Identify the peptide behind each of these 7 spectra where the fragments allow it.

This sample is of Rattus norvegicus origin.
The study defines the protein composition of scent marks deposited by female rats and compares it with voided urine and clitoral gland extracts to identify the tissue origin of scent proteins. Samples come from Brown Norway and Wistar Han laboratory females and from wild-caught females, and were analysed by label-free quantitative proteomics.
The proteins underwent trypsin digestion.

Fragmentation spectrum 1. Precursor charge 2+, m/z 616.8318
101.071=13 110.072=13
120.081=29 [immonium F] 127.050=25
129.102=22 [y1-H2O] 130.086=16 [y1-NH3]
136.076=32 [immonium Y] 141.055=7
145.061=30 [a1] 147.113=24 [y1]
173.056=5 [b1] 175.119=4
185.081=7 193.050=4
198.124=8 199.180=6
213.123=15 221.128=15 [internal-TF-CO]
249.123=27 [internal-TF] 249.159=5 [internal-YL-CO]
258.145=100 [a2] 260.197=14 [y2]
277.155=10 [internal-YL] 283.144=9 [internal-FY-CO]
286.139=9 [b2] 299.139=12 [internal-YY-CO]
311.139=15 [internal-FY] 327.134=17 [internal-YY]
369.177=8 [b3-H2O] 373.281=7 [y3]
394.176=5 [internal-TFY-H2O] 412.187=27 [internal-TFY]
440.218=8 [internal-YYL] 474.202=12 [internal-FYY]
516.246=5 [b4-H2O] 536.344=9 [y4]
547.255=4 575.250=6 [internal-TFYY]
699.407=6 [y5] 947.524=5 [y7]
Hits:
  (+57.02)-DLTFYYLIK (fairly high)
Formula: C61H89N11O16
Share of listed intensity explained: 82%

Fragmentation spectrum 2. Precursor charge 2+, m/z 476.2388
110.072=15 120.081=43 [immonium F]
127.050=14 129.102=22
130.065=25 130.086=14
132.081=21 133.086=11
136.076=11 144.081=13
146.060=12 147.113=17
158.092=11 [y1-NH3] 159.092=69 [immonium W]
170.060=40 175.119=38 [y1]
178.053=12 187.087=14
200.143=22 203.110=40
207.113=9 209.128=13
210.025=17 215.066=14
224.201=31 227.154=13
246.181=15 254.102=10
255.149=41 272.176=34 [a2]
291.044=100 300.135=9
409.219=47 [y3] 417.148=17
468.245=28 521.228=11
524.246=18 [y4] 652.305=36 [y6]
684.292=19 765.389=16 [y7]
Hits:
  WLGAN(+0.98)SFR (high)
Formula: C44H62N12O12
Share of listed intensity explained: 32%

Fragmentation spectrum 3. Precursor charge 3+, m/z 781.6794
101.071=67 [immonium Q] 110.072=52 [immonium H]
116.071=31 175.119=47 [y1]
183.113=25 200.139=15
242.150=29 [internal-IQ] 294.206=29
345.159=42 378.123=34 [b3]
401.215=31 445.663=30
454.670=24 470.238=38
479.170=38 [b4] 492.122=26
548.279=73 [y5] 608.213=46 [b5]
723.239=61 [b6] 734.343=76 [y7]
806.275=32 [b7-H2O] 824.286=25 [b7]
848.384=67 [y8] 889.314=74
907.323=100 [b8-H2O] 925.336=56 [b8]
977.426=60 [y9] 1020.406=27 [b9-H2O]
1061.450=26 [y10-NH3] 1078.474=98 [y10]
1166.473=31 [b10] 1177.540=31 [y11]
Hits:
  C(+39.99)PHTEDTTIQVTENGESSQAR (medium)

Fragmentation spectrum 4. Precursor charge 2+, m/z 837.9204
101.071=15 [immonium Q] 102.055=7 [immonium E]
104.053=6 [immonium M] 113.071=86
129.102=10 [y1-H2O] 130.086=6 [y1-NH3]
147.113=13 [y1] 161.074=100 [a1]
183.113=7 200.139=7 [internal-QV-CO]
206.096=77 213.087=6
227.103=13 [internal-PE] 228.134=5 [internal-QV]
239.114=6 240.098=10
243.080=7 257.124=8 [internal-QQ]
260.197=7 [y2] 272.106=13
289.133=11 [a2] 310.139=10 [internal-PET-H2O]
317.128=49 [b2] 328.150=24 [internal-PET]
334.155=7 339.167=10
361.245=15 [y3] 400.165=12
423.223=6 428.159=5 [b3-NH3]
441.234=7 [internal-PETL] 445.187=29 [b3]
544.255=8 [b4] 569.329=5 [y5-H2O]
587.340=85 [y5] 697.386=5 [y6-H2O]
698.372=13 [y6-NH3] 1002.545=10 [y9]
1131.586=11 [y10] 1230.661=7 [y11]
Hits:
  (+57.02)-MQQVESSLQPETLK (medium)

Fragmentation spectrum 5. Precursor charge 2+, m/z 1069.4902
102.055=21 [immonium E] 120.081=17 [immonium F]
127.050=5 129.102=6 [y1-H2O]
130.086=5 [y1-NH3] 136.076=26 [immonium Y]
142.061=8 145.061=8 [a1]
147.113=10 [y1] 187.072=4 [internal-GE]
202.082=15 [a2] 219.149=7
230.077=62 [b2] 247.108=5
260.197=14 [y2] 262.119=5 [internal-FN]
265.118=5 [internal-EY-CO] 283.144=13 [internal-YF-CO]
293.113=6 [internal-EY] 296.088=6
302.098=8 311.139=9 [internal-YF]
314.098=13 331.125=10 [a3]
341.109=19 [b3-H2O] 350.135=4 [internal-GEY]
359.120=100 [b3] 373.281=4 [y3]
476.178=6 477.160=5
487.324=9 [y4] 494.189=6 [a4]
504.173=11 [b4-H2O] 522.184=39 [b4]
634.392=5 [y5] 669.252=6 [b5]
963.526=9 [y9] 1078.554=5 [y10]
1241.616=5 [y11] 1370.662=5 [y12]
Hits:
  (+43.01)-EGEYFVEYDGGNTFNILK (fairly high)
Formula: C97H136N22O33
Share of listed intensity explained: 88%

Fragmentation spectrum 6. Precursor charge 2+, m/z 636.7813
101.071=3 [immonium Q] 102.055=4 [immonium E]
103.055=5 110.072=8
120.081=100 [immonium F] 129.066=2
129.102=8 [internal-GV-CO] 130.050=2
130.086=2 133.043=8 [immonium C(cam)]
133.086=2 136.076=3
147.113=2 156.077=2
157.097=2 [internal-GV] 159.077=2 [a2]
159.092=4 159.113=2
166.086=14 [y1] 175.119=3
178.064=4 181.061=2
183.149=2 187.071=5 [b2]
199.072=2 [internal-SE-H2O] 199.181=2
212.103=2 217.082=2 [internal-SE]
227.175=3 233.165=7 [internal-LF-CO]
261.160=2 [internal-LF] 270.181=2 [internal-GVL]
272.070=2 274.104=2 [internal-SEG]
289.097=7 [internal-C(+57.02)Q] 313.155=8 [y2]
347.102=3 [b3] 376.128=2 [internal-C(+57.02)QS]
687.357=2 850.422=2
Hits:
  GEC(+57.02)QSEGVLFF (very low)

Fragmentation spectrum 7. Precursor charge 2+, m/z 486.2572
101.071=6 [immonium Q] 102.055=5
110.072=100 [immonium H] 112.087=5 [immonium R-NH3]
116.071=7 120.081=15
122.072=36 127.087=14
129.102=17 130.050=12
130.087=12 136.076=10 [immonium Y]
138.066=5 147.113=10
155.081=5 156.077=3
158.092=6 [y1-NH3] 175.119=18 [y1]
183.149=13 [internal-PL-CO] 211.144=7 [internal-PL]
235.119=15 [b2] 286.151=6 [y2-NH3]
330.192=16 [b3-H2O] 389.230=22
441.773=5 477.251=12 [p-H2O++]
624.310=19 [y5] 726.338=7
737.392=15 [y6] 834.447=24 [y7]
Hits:
  HPLASYQR (high)
Formula: C43H66N14O12
Share of listed intensity explained: 61%